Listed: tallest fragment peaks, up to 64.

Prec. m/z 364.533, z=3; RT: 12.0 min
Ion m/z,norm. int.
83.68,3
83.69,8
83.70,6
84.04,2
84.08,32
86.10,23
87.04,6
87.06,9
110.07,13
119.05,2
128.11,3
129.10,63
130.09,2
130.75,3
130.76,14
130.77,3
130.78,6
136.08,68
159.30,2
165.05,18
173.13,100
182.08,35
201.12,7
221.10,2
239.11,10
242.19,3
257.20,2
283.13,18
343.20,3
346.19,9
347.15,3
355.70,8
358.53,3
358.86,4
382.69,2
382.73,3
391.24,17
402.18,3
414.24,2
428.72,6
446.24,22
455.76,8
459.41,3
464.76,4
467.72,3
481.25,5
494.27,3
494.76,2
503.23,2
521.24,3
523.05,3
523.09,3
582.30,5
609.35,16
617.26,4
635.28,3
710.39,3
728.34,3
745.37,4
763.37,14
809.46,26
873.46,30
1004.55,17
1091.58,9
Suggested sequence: SLKKNTHTY 0.99
PTMs: none; Formula: C48H78N14O15; Explained intensity: 66%; Source protein: Signal peptide peptidase (HM13, Q8TCT9); Order not shown by the fragments: T6-H7
Assignments:
y1 182.08
y2 283.13
y4 521.24
y5 635.28
y6 763.37
y7++ 446.24
y8 1004.55
b2 201.12
b7 809.46
b8++ 455.76
y3-H2O 402.18
y4-H2O 503.23
y5-H2O 617.26
y6-H2O 745.37
y7-H2O 873.46
a2 173.13
precursor-H2O+++ 358.53
precursor-NH3+++ 358.86
precursor 1091.58
TH-H2O internal 221.10
TH internal 239.11
LK internal 242.19
KK internal 257.20
KNTH internal 481.25
Imm-K-NH3 84.08
Imm-L/I 86.10
Imm-N 87.06
Imm-H 110.07
Imm-Y 136.08

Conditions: Source species: Homo sapiens. Sample conditions: material: lung tumor tissue; clinical group: non-small cell lung carcinoma; extract: MHC class I immunoprecipitation (W6/32), eluted peptides. Digestion: none; peptides measured without protease treatment. Data acquired on orbitrap.